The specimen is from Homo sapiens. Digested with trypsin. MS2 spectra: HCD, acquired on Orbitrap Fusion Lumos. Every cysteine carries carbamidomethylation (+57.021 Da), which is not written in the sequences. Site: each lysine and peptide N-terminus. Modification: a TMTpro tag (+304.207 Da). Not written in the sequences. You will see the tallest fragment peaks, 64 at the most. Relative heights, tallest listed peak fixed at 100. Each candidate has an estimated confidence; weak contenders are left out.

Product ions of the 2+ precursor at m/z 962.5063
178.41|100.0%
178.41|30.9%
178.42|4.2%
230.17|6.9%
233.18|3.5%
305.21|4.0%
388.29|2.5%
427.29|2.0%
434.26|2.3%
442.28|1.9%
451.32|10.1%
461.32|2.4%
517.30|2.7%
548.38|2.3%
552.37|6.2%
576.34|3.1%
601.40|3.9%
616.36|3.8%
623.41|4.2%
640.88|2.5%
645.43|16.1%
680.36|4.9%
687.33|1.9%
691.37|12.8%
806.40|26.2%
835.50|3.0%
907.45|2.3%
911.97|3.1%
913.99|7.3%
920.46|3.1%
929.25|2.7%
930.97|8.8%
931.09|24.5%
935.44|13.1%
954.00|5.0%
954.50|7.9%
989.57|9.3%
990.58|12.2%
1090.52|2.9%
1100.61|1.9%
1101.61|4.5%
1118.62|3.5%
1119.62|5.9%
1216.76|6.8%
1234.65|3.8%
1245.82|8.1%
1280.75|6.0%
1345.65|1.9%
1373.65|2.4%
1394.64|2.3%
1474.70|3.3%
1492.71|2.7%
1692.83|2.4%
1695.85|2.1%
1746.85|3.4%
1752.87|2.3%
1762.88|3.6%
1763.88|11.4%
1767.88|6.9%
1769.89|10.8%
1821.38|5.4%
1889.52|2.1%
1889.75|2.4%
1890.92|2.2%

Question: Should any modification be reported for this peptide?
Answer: No modifications to list.

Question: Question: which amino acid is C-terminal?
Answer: K, that is, lysine.

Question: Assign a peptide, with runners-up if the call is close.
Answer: RDDDEPGPWTK
Certainty: 0.99
Competing matches: -

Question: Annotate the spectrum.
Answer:
b4 806.40
b5 935.44
b3 691.37
y1 451.32
y6 989.57
y2 552.37
whole tag 305.21
y7 1118.62
b2 576.34
y4 835.50
b1 461.32
a5 907.45
y7-18 1100.61

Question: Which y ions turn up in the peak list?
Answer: y1, y2, y4, y6 and y7.

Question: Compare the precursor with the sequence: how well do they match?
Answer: Calculated m/z 962.5064 implies an error of -0.1 ppm.